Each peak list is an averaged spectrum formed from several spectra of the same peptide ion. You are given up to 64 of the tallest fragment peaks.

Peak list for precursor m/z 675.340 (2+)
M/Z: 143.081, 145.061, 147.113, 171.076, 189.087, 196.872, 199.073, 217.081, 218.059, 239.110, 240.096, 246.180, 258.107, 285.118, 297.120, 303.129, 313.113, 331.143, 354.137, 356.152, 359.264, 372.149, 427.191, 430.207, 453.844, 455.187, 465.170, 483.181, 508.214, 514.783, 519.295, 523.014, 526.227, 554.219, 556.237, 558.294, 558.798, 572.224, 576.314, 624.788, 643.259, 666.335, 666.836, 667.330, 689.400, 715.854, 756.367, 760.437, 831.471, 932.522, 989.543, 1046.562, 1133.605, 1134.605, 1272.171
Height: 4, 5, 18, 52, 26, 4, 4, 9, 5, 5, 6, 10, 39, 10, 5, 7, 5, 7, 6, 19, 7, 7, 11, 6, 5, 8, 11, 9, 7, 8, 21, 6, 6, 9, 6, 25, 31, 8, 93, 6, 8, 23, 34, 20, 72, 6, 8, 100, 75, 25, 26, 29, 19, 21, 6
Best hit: ST[Formyl]SGGTAALGC[Carbamidomethyl]LVK
Probability: 0.50
Could also be: S[Formyl]TSGGTAALGC[Carbamidomethyl]LVK (0.40); STS[Formyl]GGTAALGC[Carbamidomethyl]LVK (0.10)
The site of the modification is ambiguous.
Annotation, taking the likeliest candidate:
int(AA) 143.081
int(SG) 145.061
y1 147.113
a2 189.087
b2-H2O 199.073
b2 217.081
int(GC[Carbamidomethyl]) 218.059
y2 246.180
int(SGGT) 303.129
int(LGC[Carbamidomethyl]) 331.143
y3 359.264
int(GC[Carbamidomethyl]LV) 430.207
y11-H2O++ 514.783
y4 519.295
y12-H2O++ 558.294
y12-H2O++ 13C 558.798
b7-H2O 572.224
y5 576.314
p-H2O++ 666.335
p-H2O++ 13C 666.836
p-H2O++ 13C2 667.330
y6 689.400
y7 760.437
y8 831.471
y9 932.522
y10 989.543
y11 1046.562
y12 1133.605
y12 13C 1134.605

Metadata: The spectra were recorded with HCD fragmentation.